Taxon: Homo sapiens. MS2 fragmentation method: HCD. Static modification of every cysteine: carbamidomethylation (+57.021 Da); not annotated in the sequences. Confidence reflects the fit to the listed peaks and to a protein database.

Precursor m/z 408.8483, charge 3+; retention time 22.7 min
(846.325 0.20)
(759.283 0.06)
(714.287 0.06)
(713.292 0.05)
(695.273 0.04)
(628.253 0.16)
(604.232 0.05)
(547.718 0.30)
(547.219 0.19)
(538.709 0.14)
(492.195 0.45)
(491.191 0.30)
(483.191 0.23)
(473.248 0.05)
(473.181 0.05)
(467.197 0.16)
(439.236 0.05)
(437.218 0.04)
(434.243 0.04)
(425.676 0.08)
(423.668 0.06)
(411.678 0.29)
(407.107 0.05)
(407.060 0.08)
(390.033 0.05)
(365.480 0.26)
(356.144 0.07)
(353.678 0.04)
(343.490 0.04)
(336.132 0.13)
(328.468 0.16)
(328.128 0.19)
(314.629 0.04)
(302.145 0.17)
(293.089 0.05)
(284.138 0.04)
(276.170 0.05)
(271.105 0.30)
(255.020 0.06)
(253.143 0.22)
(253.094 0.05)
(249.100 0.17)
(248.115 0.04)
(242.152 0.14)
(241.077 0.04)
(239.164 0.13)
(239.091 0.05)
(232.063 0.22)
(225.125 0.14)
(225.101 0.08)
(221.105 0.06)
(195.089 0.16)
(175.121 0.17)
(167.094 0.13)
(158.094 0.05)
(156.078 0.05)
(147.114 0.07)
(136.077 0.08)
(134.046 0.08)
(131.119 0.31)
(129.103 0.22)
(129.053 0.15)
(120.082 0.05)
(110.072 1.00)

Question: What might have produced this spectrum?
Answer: LQHSMHYGHD (confidence 99%)

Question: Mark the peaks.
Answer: y1 (134.046), y2 (271.105), y3 (328.128), y4 (491.191), y5 (628.253), y5^2 (314.629), y7 (846.325), y7^2 (423.668), y8^2 (492.195), y8^3 (328.468), b2 (242.152), y2-H2O (253.094), y4-H2O (473.181), y8-H2O^2 (483.191), y9-H2O^2 (547.219), y9-NH3^2 (547.718), b2-NH3 (225.125), internal-GH-CO (167.094), internal-GH (195.089), internal-HS (225.101), immonium H (110.072), immonium Y (136.077)